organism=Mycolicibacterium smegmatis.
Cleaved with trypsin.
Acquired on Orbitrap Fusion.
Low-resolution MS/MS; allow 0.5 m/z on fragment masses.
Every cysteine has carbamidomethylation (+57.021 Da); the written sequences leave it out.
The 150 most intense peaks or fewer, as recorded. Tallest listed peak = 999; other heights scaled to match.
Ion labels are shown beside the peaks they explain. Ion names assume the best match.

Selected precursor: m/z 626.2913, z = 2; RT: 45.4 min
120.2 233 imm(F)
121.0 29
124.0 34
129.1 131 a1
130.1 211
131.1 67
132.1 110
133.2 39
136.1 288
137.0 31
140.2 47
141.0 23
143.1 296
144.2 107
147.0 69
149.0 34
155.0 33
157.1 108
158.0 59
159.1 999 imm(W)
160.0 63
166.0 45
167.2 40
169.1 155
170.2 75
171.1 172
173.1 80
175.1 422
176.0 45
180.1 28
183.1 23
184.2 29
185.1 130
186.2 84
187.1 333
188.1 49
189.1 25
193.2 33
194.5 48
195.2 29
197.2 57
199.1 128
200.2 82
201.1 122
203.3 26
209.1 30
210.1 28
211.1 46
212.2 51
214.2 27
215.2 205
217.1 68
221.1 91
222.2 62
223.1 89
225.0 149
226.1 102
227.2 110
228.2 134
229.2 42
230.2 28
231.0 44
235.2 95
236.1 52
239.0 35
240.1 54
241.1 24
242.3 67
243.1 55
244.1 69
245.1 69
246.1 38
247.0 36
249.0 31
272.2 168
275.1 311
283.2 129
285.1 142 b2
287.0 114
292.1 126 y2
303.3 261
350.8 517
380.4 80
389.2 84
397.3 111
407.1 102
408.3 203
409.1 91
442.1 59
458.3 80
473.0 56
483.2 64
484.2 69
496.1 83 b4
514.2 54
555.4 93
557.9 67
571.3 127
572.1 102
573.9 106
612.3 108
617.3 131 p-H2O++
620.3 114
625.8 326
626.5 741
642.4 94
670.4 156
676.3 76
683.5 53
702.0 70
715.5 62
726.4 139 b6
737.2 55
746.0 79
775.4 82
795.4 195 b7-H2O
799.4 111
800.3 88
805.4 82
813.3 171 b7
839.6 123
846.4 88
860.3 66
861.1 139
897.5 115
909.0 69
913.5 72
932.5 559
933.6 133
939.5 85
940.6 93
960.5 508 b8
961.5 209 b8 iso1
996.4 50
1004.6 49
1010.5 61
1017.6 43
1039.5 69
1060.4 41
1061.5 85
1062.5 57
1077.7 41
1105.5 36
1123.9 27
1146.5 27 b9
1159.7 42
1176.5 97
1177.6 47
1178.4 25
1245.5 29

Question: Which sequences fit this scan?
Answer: {"RQPNTESFWS": 0.99}

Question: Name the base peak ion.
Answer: m/z: 159.1 | Ion: imm(W) | Description: the immonium ion of tryptophan